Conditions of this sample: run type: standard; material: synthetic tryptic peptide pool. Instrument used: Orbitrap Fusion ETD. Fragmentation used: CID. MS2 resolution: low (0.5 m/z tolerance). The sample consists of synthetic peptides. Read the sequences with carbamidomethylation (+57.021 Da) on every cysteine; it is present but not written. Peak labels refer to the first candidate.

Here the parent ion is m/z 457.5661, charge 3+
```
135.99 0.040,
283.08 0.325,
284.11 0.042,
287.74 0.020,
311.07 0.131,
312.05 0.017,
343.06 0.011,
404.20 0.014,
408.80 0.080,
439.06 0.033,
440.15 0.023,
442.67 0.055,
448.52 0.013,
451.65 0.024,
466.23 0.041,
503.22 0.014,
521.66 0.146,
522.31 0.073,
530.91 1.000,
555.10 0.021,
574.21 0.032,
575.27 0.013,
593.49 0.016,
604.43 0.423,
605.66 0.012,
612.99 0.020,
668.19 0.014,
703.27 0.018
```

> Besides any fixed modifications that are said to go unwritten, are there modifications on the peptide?
Negative.

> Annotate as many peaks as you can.
mz,ion
404.20,y3 +KEK
503.22,y4 +V
574.21,y5 +A
287.74,y5(2+)
703.27,y6 +E
408.80,y7(2+) +I
466.23,y8(2+) +D
530.91,y9(2+) +E
604.43,y10(2+) +F
311.07,b2 +YF
555.10,b4 +ED
668.19,b5 +I
612.99,b10(2+)
521.66,y9-18(2+)
283.08,a2
451.65,parent-18(3+)
575.27,y5+i

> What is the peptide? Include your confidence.
* YFEDIEAVKEK, probability 99%

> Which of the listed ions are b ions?
b2, b4, b5 and b10.

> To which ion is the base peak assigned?
m/z 530.91 is y9(2+): the last 9 residues (EDIEAVKEK), charge 2+.

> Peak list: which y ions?
y3, y4, y5, y6, y7, y8, y9 and y10.

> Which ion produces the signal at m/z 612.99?
That peak, m/z 612.99, is b10(2+): the first 10 residues (YFEDIEAVKE), charge 2+.